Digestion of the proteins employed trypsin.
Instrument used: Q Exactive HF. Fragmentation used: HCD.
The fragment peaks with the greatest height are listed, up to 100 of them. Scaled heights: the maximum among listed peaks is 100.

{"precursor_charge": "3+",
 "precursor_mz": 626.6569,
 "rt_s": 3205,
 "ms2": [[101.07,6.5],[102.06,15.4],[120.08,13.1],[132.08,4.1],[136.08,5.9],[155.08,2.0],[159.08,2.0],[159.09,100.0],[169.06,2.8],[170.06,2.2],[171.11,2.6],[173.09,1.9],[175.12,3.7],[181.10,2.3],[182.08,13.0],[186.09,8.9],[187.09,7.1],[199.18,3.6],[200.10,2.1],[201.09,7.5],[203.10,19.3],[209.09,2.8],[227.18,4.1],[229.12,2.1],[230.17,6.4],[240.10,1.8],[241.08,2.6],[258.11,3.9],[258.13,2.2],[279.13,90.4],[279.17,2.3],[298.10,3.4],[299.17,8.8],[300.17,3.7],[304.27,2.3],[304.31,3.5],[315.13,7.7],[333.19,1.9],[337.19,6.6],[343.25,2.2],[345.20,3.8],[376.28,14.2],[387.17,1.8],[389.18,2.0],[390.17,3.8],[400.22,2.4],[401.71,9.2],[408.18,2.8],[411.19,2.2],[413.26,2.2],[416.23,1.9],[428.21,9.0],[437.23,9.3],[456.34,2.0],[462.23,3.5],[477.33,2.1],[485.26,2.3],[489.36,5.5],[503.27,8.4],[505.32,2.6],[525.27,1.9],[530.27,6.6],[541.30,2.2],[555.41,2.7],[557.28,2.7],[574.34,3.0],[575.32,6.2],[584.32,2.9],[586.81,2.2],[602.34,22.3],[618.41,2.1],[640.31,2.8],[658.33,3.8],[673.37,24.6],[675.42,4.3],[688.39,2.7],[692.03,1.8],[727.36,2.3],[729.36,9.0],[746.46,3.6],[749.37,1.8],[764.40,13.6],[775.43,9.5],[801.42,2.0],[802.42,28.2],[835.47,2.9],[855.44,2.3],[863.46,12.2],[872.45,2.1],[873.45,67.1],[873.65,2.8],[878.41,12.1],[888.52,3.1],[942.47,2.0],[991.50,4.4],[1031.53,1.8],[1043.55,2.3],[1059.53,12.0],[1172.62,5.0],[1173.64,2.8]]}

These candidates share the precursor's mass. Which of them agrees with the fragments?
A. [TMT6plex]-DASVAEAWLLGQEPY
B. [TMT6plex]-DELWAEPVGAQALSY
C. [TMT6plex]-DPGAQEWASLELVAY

The answer is A.

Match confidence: very high, 99%
Fragment ions:
m/z 182.08: y1 +Y
m/z 279.13: y2 +P
m/z 408.18: y3 +E
m/z 345.20: b1 +[TMT6plex]-D
m/z 416.23: b2 +A
m/z 503.27: b3 +S
m/z 602.34: b4 +V
m/z 673.37: b5 +A
m/z 802.42: b6 +E
m/z 873.45: b7 +A
m/z 1059.53: b8 +W
m/z 1172.62: b9 +L
m/z 390.17: y3-18
m/z 801.42: y7-18
m/z 485.26: b3-18
m/z 584.32: b4-18
m/z 855.44: b7-18
m/z 574.34: a4
m/z 1031.53: a8
m/z 171.11: internal VA
m/z 173.09: internal AE-28
m/z 186.09: internal GQ
m/z 199.18: internal LL-28
m/z 201.09: internal AE
m/z 227.18: internal LL
m/z 240.10: internal QE-18
m/z 258.11: internal QE
m/z 258.13: internal AW
m/z 299.17: internal LGQ
m/z 300.17: internal WL
m/z 315.13: internal GQE
m/z 387.17: internal EAW
m/z 413.26: internal WLL
m/z 428.21: internal LGQE
m/z 101.07: imm(Q)
m/z 102.06: imm(E)
m/z 136.08: imm(Y)
m/z 159.09: imm(W)
m/z 230.17: intact tag